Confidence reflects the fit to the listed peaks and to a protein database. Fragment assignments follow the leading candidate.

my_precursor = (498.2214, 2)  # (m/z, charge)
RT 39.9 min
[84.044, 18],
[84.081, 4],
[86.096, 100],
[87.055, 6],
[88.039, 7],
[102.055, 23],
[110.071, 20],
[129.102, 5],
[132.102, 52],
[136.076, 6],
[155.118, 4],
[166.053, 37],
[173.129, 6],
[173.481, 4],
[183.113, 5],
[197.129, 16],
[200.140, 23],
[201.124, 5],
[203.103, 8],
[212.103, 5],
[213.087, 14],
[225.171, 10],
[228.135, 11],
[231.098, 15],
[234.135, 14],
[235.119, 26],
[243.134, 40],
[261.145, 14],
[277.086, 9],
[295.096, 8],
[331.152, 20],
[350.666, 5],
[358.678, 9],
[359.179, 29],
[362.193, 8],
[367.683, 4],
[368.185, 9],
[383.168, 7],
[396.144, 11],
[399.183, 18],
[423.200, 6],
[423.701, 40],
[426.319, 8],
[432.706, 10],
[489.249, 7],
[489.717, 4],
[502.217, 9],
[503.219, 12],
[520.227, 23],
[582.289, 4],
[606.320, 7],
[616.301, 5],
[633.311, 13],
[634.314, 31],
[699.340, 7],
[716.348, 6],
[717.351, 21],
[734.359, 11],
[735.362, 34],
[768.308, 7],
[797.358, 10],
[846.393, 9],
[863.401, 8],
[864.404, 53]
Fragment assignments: 86.096 (immonium L/I) | 166.053 (y1) | 102.055 (immonium E) | 200.140 (a2) | 84.044 (immonium E-H2O) | 231.098 (y2-CH4SO) | 396.144 (y3) | 228.135 (b2) | 277.086 (y2-H2O) | 295.096 (y2) | 768.308 (y7) | 88.039 (immonium D) | 87.055 (a1) | 582.289 (b6-H2O)
Putative peptide: NLDGTVTEM[Oxidation] 0.95 / LNLDSGTEM[Oxidation] 0.05
More than one peptide fits the precursor and some of the fragments.
Mods: oxidation on M9
Formula: C39H66N10O18S
Calculated mass: 994.4277 Da
Matched intensity: 28%
Bond coverage: 4 of 8
Protein's organism: Homo sapiens
Residues whose order the peaks leave open: N1-L2, D3-V6

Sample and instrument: The sample was taken from Homo sapiens. Sample details: run type: fraction series; strain: SK-N-MC expressing HLA-A*02:01; material: cells; health: Ewing sarcoma; treatment: interferon gamma; dose: 100 IU/mL; time: 24 h; extract: HLA class I peptides (bb7.2 immunoprecipitation); fraction: 5. The peptides under study were measured in the absence of a protease digestion step. Fragmentation was carried out by HCD, with Orbitrap Fusion as the instrument.